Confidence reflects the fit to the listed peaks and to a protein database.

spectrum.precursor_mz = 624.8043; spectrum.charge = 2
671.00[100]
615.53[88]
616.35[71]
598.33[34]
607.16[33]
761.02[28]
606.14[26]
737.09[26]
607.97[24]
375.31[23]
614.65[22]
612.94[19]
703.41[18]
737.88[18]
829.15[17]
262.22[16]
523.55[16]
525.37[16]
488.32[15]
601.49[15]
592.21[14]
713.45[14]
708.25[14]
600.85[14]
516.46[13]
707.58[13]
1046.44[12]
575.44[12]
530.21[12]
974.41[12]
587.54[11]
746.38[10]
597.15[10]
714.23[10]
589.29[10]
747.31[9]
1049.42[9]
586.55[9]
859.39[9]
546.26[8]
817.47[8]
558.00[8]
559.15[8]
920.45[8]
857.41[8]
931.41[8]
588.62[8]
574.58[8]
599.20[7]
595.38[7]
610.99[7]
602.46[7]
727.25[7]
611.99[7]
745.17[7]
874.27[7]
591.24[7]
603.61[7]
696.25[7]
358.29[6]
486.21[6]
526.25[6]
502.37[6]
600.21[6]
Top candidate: MADNNSQILSR, 99%
Elemental formula: C49H85N17O19S | Theoretical neutral mass: 1247.5928 Da | Mass error: +1.0 ppm | Intensity explained: 25% | Cleavages seen: 7 of 10 | Taxon: Magallana gigas | Measured neutral mass: 1247.594 Da | Order taken from the database: M1-A2, S6-Q7, S10-R11
What each peak is: {"y2": 262.22, "y3-NH3": 358.29, "y3": 375.31, "y4": 488.32, "b5": 546.26, "y5-H2O": 598.33, "y5-H2O isotope": 599.20, "p-H2O++": 615.53, "y6": 703.41, "y7": 817.47, "b8-NH3": 857.41, "b8": 874.27, "y8": 931.41, "y9": 1046.44}

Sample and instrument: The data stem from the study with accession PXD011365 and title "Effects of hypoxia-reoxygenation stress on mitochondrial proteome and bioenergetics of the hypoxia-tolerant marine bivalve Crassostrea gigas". The sample was taken from Magallana gigas. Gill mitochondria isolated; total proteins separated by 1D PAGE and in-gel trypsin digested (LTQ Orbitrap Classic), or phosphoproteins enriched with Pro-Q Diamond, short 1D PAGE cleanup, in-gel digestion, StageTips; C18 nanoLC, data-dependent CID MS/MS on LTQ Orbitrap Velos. Recorded for this sample: material: gill mitochondria; extract: phosphoprotein-enriched mitochondrial proteins. Protease for the digest: trypsin. Expect fragment mass errors of up to 0.5 m/z.